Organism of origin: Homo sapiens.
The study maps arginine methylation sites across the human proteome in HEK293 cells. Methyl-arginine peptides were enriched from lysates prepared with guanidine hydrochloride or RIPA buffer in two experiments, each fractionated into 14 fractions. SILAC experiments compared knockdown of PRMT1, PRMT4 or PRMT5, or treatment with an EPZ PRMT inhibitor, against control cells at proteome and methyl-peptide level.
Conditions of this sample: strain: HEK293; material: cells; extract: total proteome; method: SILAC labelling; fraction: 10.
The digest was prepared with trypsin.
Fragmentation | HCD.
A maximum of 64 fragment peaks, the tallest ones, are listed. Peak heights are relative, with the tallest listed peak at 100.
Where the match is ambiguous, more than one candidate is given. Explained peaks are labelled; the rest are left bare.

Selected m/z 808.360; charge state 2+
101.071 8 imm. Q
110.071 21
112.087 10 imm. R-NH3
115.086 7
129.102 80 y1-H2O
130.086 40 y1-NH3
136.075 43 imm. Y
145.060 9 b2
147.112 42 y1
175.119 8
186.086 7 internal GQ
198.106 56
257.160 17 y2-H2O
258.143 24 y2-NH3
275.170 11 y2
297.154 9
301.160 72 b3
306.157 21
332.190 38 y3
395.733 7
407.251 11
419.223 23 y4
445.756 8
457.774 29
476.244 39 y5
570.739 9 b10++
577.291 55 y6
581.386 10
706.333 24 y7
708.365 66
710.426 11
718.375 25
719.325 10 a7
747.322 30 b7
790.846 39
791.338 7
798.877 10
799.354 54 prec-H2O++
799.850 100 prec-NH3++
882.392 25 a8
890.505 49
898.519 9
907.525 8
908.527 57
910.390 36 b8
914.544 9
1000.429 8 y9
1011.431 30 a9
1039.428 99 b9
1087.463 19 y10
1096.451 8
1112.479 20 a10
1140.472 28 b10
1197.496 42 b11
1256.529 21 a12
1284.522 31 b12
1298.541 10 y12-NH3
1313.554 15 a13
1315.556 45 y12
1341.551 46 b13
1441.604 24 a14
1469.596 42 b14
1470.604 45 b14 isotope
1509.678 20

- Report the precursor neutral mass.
  1614.705 Da, the result of (m/z minus 1.00728) times 2.

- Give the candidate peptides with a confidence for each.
  1) GSRPMSMYETGSGQK, almost certain

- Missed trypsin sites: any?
  No, none.

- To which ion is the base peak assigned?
  The signal at m/z 799.850 corresponds to prec-NH3++, namely the whole peptide after loss of ammonia.

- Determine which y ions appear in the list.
  y1, y2, y3, y4, y5, y6, y7, y9, y10 and y12.